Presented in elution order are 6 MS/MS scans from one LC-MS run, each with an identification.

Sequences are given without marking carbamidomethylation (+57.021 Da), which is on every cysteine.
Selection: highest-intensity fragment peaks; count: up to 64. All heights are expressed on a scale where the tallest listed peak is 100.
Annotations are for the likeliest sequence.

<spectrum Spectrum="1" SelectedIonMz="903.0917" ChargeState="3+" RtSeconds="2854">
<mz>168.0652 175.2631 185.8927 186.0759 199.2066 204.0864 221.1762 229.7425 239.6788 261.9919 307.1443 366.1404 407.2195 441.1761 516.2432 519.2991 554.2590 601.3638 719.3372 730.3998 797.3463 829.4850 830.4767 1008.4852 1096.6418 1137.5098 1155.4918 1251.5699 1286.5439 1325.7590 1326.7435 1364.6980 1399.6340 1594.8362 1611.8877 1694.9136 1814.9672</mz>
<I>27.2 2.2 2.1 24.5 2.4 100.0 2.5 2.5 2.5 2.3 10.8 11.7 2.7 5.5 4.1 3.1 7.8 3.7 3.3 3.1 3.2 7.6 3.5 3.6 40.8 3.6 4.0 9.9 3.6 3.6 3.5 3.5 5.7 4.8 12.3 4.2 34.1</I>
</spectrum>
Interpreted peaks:
  601.3638 y6
  730.3998 y7
  829.4850 y8
  1096.6418 y11
  1325.7590 y13
  516.2432 b5
  168.0652 oxonium HexNAc-2H2O
  186.0759 oxonium HexNAc-H2O
  204.0864 oxonium HexNAc
  366.1404 oxonium HexHexNAc
  1611.8877 Y0
  1814.9672 Y1
Peptide call: AN[Glycan:HexNAc3Hex3]TTQPGIVEGGQVLK - 90%
PTMs: an N-glycan of composition HexNAc3Hex3 on N2; Error: -2.3 ppm; Matched intensity: 73%; Protein: Integrin alpha-V (ITGAV, P06756); Protein's organism: Homo sapiens; Residues whose order the peaks leave open: A1-T3, T4-Q5, P6-I8, G11-K16

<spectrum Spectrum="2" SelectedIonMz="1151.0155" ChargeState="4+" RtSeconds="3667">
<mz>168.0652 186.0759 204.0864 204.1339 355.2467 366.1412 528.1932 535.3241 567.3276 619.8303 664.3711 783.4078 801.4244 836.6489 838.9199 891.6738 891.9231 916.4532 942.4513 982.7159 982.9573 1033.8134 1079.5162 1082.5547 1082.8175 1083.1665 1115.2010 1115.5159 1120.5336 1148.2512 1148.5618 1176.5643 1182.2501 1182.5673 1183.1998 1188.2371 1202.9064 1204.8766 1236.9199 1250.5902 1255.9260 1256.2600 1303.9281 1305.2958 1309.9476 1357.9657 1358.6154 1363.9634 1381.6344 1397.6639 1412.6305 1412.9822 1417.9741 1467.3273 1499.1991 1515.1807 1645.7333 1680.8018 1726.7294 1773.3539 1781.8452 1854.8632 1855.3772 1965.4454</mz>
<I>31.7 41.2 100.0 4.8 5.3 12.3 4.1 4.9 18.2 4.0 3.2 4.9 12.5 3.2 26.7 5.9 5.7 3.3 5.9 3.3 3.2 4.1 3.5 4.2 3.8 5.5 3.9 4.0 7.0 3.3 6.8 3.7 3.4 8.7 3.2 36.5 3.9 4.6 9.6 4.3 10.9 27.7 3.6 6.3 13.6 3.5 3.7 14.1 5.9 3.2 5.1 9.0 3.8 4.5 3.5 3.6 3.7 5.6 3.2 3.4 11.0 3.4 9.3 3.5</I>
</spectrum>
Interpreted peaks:
  204.1339 y2
  535.3241 y5
  664.3711 y6
  801.4244 y7
  916.4532 y8
  1079.5162 y9
  355.2467 b3
  567.3276 b5
  783.4078 b7
  1082.5547 b10
  619.8303 b11(2+)
  838.9199 b15(2+)
  168.0652 oxonium HexNAc-2H2O
  186.0759 oxonium HexNAc-H2O
  204.0864 oxonium HexNAc
  366.1412 oxonium HexHexNAc
  528.1932 oxonium Hex2HexNAc
  982.7159 Y3(4+)
  1120.5336 Y0(3+)
  1188.2371 Y1(3+)
  1236.9199 Y1+Fuc(3+)
  1255.9260 Y2(3+)
  1309.9476 Y3(3+)
  1363.9634 Y4(3+)
  1417.9741 Y5(3+)
  1781.8452 Y1(2+)
  1854.8632 Y1+Fuc(2+)
  1256.2600 Y2(3+)+i
  1855.3772 Y1+Fuc(2+)+i
Peptide call: VVRPDSELGERPPEDN[Glycan:HexNAc3Hex3Fuc1]QSFQYDHEAFLGK - 90%
PTMs: an N-glycan of composition HexNAc3Hex3Fuc1 on N16; Error: -1.5 ppm; Matched intensity: 73%; Protein: Reticulocalbin-1 (RCN1, Q15293); Protein's organism: Homo sapiens; Residues whose order the peaks leave open: V1-R3, P4-D5, S6-E7, L8-E10, P12-D15, N16-Q20, A25-L27, G28-K29

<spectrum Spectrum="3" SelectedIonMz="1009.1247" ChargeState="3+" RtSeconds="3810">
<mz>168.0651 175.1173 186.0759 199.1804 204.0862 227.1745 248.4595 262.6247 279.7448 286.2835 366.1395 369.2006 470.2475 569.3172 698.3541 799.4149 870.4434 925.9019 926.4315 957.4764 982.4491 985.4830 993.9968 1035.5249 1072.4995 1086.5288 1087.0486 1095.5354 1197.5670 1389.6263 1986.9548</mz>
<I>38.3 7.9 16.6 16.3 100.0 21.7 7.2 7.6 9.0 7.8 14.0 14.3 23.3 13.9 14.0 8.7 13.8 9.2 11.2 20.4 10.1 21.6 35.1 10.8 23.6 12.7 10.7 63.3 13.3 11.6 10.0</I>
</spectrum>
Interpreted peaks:
  175.1173 y1
  369.2006 y3
  470.2475 y4
  569.3172 y5
  698.3541 y6
  799.4149 y7
  870.4434 y8
  957.4764 y9
  1072.4995 y10
  227.1745 b2
  199.1804 a2
  168.0651 oxonium HexNAc-2H2O
  186.0759 oxonium HexNAc-H2O
  204.0862 oxonium HexNAc
  366.1395 oxonium HexHexNAc
  993.9968 Y0(2+)
  1095.5354 Y1(2+)
Peptide call: ILLTCSLNDSATEVTGHR with an N-glycan of about 1038 Da, composition not settled - 90%

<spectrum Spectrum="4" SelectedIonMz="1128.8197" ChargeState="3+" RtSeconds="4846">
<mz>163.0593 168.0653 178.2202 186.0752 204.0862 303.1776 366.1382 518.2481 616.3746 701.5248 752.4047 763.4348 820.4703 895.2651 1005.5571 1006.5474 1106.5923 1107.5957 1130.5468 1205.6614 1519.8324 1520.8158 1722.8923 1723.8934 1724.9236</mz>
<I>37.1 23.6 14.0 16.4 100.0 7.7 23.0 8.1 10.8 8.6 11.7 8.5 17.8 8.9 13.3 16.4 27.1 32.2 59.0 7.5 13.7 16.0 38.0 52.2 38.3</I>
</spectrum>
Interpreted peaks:
  303.1776 y2
  616.3746 y5
  763.4348 y6
  820.4703 y7
  1005.5571 y9
  1106.5923 y10
  1205.6614 y11
  168.0653 oxonium HexNAc-2H2O
  186.0752 oxonium HexNAc-H2O
  204.0862 oxonium HexNAc
  366.1382 oxonium HexHexNAc
  1519.8324 Y0
  1722.8923 Y1
  1107.5957 y10+i
  1723.8934 Y1+i
Peptide call: SIN[Glycan:HexNAc2Hex9]VTGQGFSLIQR - 90%
PTMs: an N-glycan of composition HexNAc2Hex9 on N3; Error: -3.6 ppm; Matched intensity: 64%; Protein: Plexin-B2 (PLXNB2, O15031); Protein's organism: Homo sapiens; Residues whose order the peaks leave open: S1-N3, G6-Q7, S10-I12, Q13-R14

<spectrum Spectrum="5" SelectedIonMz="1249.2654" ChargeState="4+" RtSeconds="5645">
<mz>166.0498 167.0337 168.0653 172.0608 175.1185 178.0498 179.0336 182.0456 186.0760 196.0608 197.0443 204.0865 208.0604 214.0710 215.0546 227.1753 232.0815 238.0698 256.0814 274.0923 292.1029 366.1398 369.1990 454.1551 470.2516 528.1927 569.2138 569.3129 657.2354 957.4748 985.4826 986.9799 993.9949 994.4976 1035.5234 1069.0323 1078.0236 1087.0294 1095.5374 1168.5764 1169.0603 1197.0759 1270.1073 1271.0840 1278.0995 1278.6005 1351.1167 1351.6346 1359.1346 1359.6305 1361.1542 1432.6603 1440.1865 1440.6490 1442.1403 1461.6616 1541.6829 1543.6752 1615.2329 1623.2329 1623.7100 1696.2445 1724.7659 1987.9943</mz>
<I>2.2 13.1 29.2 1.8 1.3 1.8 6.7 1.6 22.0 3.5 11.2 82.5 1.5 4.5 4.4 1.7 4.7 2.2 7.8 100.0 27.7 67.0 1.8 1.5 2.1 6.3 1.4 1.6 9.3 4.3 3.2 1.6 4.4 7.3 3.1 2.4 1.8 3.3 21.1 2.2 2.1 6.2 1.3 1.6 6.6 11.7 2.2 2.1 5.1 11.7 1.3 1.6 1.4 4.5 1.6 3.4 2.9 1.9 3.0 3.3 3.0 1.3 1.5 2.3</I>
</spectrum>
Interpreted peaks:
  175.1185 y1
  369.1990 y3
  470.2516 y4
  569.3129 y5
  957.4748 y9
  227.1753 b2
  168.0653 oxonium HexNAc-2H2O
  186.0760 oxonium HexNAc-H2O
  204.0865 oxonium HexNAc
  274.0923 oxonium NeuAc-H2O
  292.1029 oxonium NeuAc
  366.1398 oxonium HexHexNAc
  528.1927 oxonium Hex2HexNAc
  657.2354 oxonium HexHexNAcNeuAc
  993.9949 Y0(2+)
  1095.5374 Y1(2+)
  1168.5764 Y1+Fuc(2+)
  1197.0759 Y2(2+)
  1270.1073 Y2+Fuc(2+)
  1278.0995 Y3(2+)
  1359.1346 Y4(2+)
  994.4976 Y0(2+)+i
  1278.6005 Y3(2+)+i
  1359.6305 Y4(2+)+i
Peptide call: ILLTCSLN[Glycan:HexNAc5Hex6Fuc1NeuAc3]DSATEVTGHR - 90%
PTMs: an N-glycan of composition HexNAc5Hex6Fuc1NeuAc3 on N8; Error: -1.9 ppm; Matched intensity: 77%; Protein: Basigin (BSG, P35613); Protein's organism: Homo sapiens; Residues whose order the peaks leave open: L3-D9, S10-E13, G16-H17

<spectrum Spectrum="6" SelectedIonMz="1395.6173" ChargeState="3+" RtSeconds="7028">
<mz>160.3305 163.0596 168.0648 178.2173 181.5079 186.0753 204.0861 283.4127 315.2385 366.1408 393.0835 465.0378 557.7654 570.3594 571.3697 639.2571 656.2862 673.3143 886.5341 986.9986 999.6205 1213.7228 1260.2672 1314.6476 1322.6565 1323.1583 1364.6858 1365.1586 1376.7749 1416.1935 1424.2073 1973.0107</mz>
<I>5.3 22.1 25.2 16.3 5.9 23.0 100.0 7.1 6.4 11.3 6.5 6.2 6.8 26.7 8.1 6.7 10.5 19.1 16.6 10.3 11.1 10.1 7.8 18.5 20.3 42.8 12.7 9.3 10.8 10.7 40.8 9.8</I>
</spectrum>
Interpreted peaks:
  570.3594 y5
  886.5341 y8
  999.6205 y9
  1213.7228 y11
  1376.7749 y12
  673.3143 b6
  656.2862 b6-NH3
  168.0648 oxonium HexNAc-2H2O
  186.0753 oxonium HexNAc-H2O
  204.0861 oxonium HexNAc
  366.1408 oxonium HexHexNAc
  1322.6565 Y0(2+)
  1424.2073 Y1(2+)
  1323.1583 Y0(2+)+i
Peptide call: TSQEN[Glycan:HexNAc2Hex7]ISFETMYDVLSTKPVLNK - 90%
PTMs: an N-glycan of composition HexNAc2Hex7 on N5; Error: -2.1 ppm; Matched intensity: 68%; Protein: Acid ceramidase (ASAH1, Q13510); Protein's organism: Homo sapiens; Residues whose order the peaks leave open: T1-I6, S7-M11, D13-V14, S16-K18, P19-K23

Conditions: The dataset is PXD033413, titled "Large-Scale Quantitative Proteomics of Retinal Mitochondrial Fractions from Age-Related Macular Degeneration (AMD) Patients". Taxonomy: Homo sapiens. Recorded for this sample: material: retinal pigment epithelium, organelle-enriched fraction; clinical group: no AMD (Minnesota Grading System stage 1). For digestion, trypsin was used. The instrument in this experiment was Orbitrap Fusion Lumos.